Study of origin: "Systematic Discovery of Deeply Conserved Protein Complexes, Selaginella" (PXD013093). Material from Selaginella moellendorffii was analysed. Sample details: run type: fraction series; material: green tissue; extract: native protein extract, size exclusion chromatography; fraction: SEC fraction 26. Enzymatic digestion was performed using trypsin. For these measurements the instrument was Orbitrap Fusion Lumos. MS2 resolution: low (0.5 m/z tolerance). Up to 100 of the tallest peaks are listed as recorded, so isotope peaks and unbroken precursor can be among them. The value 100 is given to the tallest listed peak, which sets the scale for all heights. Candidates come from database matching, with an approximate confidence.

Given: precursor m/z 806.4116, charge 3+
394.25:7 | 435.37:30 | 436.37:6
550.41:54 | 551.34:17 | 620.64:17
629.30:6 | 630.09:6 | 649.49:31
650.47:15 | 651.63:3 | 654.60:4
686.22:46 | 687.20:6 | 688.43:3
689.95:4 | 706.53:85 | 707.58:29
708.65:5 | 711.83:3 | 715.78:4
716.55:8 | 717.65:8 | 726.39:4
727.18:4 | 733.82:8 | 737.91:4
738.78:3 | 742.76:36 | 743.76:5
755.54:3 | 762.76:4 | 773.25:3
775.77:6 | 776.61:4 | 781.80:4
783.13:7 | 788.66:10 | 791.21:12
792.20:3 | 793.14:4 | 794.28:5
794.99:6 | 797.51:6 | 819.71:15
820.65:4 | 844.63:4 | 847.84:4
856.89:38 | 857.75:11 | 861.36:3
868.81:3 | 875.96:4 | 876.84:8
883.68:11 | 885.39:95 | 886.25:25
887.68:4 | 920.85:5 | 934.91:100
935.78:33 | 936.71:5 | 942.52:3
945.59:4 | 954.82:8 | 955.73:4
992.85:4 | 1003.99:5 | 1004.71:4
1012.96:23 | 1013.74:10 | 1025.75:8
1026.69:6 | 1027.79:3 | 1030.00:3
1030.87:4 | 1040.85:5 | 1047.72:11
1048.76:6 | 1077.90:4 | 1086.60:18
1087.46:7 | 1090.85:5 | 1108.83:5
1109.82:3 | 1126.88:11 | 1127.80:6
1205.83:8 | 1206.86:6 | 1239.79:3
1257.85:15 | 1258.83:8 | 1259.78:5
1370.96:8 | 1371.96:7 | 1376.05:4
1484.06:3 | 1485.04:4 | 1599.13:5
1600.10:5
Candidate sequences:
  VFFPYTQAATMLLDLGVDPYR - 99%
Modified residues: none; Chemical formula: C114H169N25O31S; Calculated monoisotopic mass: 2416.2137 Da; Precursor mass error: -0.3 ppm; Cleavages seen: 15 of 20; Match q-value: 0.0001
Fragment matches:
y3 435.37
y4 550.41
y5 649.49
y6 706.53
y7 819.71
y9 1047.72
y18++ 1012.96
b5 654.60
b6 755.54
b7 883.68
b8 954.82
b9 1025.75
b10 1126.88
b11 1257.85
b12 1370.96
b12++ 686.22
b13 1484.06
b13++ 742.76
b14 1599.13
b15++ 856.89
b16++ 885.39
b11-H2O++ 620.64
b13-H2O++ 733.82
b14-H2O++ 791.21
b17++ or y8 934.91
y3 isotope 436.37
y4 isotope 551.34
y5 isotope 650.47
y6 isotope 707.58
y7 isotope 820.65
b8 isotope 955.73
b9 isotope 1026.69
y9 isotope 1048.76
b10 isotope 1127.80
b11 isotope 1258.83
b12 isotope 1371.96
b13 isotope 1485.04
b14 isotope 1600.10